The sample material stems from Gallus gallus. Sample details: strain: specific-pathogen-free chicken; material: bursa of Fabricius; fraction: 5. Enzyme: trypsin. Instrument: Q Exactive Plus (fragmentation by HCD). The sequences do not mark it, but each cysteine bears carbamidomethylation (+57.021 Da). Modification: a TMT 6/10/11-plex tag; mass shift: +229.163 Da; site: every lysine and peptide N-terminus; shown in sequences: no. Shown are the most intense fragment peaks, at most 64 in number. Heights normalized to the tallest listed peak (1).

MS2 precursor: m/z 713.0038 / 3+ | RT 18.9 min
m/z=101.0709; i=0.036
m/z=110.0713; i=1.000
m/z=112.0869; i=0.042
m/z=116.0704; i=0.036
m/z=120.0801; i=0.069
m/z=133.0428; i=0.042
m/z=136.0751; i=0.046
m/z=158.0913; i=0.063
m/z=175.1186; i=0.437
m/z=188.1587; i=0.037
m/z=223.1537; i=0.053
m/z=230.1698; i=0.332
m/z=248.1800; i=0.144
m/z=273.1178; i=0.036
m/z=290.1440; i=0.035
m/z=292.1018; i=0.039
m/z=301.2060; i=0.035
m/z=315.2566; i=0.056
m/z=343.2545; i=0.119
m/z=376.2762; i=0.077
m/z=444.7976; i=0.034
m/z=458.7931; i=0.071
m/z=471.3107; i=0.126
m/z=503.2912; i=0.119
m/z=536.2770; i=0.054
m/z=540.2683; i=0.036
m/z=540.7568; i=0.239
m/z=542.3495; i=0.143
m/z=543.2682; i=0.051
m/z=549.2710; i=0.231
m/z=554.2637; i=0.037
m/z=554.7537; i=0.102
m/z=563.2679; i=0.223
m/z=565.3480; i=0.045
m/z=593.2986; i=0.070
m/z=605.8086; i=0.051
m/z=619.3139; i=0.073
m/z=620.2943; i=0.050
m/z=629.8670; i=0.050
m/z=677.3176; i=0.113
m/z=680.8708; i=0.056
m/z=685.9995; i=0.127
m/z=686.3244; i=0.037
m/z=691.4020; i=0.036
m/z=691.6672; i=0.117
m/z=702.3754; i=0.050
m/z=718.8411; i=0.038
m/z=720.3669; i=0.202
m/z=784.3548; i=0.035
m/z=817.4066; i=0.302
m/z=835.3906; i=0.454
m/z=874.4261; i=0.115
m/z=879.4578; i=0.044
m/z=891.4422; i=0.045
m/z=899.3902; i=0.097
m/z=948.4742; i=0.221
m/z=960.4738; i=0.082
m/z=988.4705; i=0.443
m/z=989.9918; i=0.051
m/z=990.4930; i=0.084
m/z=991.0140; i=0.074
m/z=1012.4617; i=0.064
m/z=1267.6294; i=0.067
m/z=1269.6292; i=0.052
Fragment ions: y1 175.12 | y2 290.14 | y4 536.28 | y6 784.35 | y7 899.39 | y8 1012.46 | b1 343.25 | b2 471.31 | b3 542.35 | b4 702.38 | b5 817.41 | b6 874.43 | b7 988.47 | b8 2+ 563.27 | b10 2+ 677.32 | y1-NH3 158.09 | y2-NH3 273.12 | y5-CH4SO 619.31 | y6-CH4SO 720.37 | y7-CH4SO 835.39 | y8-CH4SO 948.47 | b8-H2O 2+ 554.26 | b8-NH3 2+ 554.75 | b11-H2O 2+ 718.84 | a1 315.26 | a7 960.47 | prec-CH4SO 3+ 691.67 | imm Q 101.07 | imm H 110.07 | imm R-NH3 112.09 | imm F 120.08 | imm C(cam) 133.04 | intact tag 230.17
Sequences that fit: {"LQACDGNHIDTM[Oxidation]FVDR": 0.99}
Modifications: oxidation on M12 | Formula: C86[13C]4H142N25[15N]O30S2 | Precursor mass error: -1.7 ppm | Explained intensity: 71% | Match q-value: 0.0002 | Residues whose order the peaks leave open: T11-M12, F13-V14